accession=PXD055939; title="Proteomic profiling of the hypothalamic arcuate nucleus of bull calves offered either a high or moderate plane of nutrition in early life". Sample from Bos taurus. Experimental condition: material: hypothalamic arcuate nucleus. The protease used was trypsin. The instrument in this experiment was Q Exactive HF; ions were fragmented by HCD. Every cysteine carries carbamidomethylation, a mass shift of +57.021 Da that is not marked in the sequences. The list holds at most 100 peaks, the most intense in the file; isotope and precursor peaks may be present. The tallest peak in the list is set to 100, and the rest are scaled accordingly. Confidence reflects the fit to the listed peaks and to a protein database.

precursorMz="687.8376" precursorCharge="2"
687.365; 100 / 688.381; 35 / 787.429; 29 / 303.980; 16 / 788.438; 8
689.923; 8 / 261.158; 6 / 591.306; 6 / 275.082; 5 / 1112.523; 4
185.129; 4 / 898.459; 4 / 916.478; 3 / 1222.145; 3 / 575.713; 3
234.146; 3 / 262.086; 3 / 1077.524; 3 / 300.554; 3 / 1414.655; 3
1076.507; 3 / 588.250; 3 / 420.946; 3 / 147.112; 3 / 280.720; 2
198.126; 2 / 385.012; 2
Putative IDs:
1. LANCEPVGTQASK, very strong, 99%
Monoisotopic mass: 1373.6609 Da; Error: -0.2 ppm; Intensity explained: 26%; Backbone bonds with an ion: 7 of 12; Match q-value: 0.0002; Protein match: Dystonin (DST, A0AAA9SCC2); Location: 5606-5618
Ion assignments:
m/z 147.112: y1+
m/z 185.129: b2+
m/z 234.146: y2+
m/z 275.082: internal NC
m/z 588.250: b5+
m/z 591.306: y6+
m/z 787.429: y8+
m/z 788.438: y8+ 13C
m/z 898.459: y9-H2O+
m/z 916.478: y9+
m/z 1076.507: y10+